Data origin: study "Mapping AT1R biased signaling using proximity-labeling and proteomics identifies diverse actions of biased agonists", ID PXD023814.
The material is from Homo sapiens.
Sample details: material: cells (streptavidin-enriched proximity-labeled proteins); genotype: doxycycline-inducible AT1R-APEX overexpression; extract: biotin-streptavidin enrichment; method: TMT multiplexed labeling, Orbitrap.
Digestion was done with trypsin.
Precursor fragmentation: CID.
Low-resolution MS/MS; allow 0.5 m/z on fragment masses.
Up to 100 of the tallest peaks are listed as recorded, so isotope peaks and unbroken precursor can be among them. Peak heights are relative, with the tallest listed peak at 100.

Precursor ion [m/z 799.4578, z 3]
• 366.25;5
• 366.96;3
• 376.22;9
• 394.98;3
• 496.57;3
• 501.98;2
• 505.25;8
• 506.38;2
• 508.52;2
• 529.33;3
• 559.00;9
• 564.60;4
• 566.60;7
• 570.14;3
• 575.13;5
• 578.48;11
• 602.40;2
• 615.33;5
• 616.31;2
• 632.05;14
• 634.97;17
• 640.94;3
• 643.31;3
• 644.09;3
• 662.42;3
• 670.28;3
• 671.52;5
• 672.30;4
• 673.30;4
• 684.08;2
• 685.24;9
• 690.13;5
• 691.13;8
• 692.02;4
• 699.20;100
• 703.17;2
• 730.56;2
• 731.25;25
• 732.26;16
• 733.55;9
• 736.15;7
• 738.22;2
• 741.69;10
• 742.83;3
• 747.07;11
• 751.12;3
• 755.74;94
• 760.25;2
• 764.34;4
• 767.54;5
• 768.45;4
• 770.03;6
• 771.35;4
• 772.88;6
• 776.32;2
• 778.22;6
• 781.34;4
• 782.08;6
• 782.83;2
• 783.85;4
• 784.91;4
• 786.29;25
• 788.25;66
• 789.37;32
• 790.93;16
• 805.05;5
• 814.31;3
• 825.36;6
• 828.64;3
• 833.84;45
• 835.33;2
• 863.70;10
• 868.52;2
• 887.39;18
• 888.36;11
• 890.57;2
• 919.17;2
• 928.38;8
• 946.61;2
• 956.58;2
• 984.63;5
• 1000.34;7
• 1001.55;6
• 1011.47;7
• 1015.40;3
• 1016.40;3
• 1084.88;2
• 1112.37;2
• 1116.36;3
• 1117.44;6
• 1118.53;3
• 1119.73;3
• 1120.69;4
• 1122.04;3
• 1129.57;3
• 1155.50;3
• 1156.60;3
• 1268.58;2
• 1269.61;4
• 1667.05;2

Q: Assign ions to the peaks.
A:
376.22: y1
505.25: y2
506.38: y2 isotope
578.48: b9++
634.97: b10++
731.25: y4
732.26: y4 isotope
755.74: b12++
788.25: y5
789.37: y5 isotope
805.05: b13++
833.84: b14++
887.39: y6
888.36: y6 isotope
1000.34: y7
1155.50: b9
1268.58: b10

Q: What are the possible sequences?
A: [+229.1629]-RELAENGGVLQLVGPEEK[+229.1629]
Confidence: high